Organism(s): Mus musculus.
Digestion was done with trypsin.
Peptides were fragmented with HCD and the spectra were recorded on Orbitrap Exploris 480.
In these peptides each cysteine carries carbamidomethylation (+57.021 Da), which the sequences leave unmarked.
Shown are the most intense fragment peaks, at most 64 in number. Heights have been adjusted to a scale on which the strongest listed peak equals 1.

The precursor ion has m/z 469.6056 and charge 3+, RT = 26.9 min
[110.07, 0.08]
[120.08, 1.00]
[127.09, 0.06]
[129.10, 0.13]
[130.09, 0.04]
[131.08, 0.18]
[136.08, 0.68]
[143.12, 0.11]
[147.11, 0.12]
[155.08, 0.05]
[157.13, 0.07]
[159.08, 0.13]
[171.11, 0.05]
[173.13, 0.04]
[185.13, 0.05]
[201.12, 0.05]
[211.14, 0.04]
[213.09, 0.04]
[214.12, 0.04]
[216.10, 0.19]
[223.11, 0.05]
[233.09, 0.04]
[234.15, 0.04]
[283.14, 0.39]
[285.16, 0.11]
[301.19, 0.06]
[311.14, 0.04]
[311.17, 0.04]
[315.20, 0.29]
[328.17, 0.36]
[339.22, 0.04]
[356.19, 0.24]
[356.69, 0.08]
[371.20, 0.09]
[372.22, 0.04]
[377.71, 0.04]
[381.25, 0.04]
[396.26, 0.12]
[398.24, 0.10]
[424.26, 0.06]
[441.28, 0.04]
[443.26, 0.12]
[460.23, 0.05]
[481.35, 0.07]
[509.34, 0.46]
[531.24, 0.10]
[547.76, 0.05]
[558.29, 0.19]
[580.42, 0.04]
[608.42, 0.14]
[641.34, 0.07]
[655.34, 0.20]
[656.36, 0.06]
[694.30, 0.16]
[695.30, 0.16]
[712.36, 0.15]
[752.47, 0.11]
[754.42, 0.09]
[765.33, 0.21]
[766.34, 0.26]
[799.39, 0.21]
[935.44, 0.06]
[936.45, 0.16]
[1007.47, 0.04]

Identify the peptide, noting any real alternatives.
KGPLIVSGPDGAPAK
Chance of being right: 0.99

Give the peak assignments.
509.34 [b5], 328.17 [y7^2+], 315.20 [y3], 799.39 [y9], 655.34 [y7], 558.29 [y6], 712.36 [y8], 608.42 [b6], 129.10 [y1-H2O], 443.26 [y5], 396.26 [b4], 147.11 [y1], 752.47 [b8], 356.69 [y8^2+], 481.35 [a5], 201.12 [y2-NH3], 130.09 [y1-NH3], 339.22 [b7-H2O^2+], 381.25 [internal GPLI], 580.42 [a6]
Likely co-fragmented peptide: FYSAGLAYCHSK, 3+, precursor 468.55. Ions: 234.15 [y2], 371.20 [y3], 531.24 [y4], 694.30 [y5], 765.33 [y6], 935.44 [y8]